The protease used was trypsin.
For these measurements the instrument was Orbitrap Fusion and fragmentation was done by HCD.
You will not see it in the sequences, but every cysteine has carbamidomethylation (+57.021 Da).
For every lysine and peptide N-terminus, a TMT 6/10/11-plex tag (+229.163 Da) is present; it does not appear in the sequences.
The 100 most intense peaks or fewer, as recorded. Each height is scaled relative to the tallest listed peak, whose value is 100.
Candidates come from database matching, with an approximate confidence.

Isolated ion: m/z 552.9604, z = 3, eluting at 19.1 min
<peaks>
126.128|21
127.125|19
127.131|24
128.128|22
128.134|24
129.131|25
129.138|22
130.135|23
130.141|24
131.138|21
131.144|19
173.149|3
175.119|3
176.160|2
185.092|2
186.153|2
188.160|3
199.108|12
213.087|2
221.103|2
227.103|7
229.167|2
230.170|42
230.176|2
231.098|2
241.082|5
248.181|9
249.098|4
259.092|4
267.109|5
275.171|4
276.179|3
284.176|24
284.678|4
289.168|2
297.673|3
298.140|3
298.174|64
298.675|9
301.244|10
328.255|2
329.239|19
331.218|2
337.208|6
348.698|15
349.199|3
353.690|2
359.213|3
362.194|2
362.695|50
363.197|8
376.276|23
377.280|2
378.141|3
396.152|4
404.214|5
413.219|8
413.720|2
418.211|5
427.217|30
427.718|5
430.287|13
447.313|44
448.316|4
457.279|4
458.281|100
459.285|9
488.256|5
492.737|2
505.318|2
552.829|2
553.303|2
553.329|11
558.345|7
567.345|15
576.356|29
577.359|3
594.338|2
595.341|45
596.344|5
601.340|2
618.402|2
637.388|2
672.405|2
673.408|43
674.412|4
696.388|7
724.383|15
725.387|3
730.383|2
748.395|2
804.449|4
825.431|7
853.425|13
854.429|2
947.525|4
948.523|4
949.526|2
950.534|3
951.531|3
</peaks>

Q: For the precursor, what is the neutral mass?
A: By the relation M = (m/z − 1.00728) × 3, M is 1655.859 Da.

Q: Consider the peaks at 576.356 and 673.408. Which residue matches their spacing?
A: The gap is 97.052, which matches proline (P), residue mass 97.053.

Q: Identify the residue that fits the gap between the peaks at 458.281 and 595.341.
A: Gap of 137.060 observed, consistent with residue mass 137.059 for histidine (H).

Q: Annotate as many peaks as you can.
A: tag reporter at 126.128; tag reporter at 127.125; tag reporter at 127.131; tag reporter at 128.128; tag reporter at 128.134; tag reporter at 129.131; tag reporter at 129.138; tag reporter at 130.135; tag reporter at 130.141; tag reporter at 131.138; tag reporter at 131.144; int. PE-CO at 199.108; int. PE at 227.103; whole tag at 230.170; int. EE-CO at 231.098; int. EE-H2O at 241.082; int. EH-H2O at 249.098; int. EE at 259.092; int. EH at 267.109; b3-H2O^2 at 289.168; int. PEA at 298.140; b3^2 at 298.174; b3^2 13C at 298.675; a1 at 301.244; b1 at 329.239; y4^2 at 337.208; b4-H2O^2 at 353.690; b4^2 at 362.695; b4^2 13C at 363.197; y1 at 376.276; y1 13C at 377.280; int. EHE-H2O at 378.141; int. EHE at 396.152; b5-H2O^2 at 418.211; b5^2 at 427.217; b5^2 13C at 427.718; a2 at 430.287; y2 at 447.313; y2 13C at 448.316; b2 at 458.281; b2 13C at 459.285; b6^2 at 492.737; y3-H2O at 558.345; a3 at 567.345; y3 at 576.356; y3 13C at 577.359; b3 at 595.341; b3 13C at 596.344; y4 at 673.408; y4 13C at 674.412; a4 at 696.388; b4 at 724.383; b4 13C at 725.387; y5 at 804.449; a5 at 825.431; b5 at 853.425; b5 13C at 854.429

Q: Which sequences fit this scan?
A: VEHEEMPEAK
Estimated probability: 0.99

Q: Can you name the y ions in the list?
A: y1, y2, y3, y4 and y5.

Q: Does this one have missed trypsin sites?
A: No missed sites.

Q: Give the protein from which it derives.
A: Similar to human chromosome 17 open reading frame 75 (C10h17orf75, D3ZEJ9), residues 480 to 489.

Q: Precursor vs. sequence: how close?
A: The error is 0.0 ppm, given a calculated m/z of 552.9604.